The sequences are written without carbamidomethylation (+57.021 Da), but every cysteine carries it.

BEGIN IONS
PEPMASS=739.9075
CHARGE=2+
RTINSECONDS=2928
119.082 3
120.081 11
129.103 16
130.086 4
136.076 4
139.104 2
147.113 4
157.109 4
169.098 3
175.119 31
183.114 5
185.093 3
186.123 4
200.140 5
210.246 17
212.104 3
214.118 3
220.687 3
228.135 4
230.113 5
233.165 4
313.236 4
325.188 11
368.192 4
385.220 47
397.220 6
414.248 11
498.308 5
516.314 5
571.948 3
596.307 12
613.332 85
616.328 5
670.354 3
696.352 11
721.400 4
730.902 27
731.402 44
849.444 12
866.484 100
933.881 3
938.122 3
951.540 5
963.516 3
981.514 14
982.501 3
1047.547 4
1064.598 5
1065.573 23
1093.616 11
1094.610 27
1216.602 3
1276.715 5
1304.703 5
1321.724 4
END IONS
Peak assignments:
m/z 175.119: y1 +R
m/z 414.248: y4 +PAA
m/z 866.484: y9
m/z 981.514: y10 +N[+0.9840]
m/z 1094.610: y11 +I
m/z 385.220: b3 +RLD
m/z 498.308: b4 +I
m/z 613.332: b5 +N[+0.9840]
m/z 670.354: b6 +G
m/z 1065.573: b10
m/z 1304.703: b13 +PAA
m/z 157.109: y1-H2O
m/z 397.220: y4-NH3
m/z 721.400: y7-NH3
m/z 368.192: b3-NH3
m/z 596.307: b5-NH3
m/z 730.902: parent-H2O²⁺
m/z 731.402: parent-NH3²⁺
m/z 169.098: internal-AP
m/z 200.140: internal-IN-CO
m/z 212.104: internal-NP
m/z 228.135: internal-IN
m/z 325.188: internal-PIN
Call: RLDIN[+0.9840]GAPINPAAR [secure]
Modifications: deamidation on N5; Monoisotopic mass: 1477.8001 Da; Explained intensity: 73%; From protein: V-type ATP synthase beta chain (atpB, Q184E3); Organism: Clostridioides difficile; Measured neutral mass: 1477.800 Da; Stretches of unproven order: R1-D3, A7-N10, P11-A13

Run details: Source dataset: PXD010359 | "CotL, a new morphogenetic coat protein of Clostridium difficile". Organism of origin: Clostridioides difficile 630. Sample details: strain: 630; material: spores; extract: total spore proteins, urea 8 M. The protease here was trypsin. Spectra were recorded on Q Exactive HF using HCD fragmentation.